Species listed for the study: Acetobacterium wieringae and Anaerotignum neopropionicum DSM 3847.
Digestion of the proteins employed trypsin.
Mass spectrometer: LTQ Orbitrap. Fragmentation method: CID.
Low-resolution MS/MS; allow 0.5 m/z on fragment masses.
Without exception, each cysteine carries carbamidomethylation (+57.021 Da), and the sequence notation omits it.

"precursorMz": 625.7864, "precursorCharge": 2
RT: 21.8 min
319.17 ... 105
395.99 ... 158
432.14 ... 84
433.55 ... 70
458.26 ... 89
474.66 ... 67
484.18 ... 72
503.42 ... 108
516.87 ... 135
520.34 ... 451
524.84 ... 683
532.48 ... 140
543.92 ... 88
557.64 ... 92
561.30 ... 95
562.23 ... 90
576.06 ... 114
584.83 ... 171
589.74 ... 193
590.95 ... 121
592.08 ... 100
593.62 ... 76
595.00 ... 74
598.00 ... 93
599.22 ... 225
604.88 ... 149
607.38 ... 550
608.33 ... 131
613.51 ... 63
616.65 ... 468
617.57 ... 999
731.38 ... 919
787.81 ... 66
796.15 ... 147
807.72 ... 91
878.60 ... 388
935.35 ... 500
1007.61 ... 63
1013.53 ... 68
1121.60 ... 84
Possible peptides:
1. SDLGFNPSNDGK (confident)
PTMs: none
Molecular formula: C52H79N15O21
Mass error: +0.6 ppm
Matched intensity: 42%
Cleavages seen: 5 of 11
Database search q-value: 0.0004
Protein match: Ribosome-recycling factor (frr, A0A1F2PEK9)
Position in protein: 85-96
Observed mass: 1249.558 Da
Order taken from the database: S1-D2, N6-N9, D10-K12
Marked peaks: 319.17 [y3], 520.34 [y5 or b5], 524.84 [y10(2+)], 616.65 [parent-H2O(2+)], 731.38 [y7], 878.60 [y8], 935.35 [y9]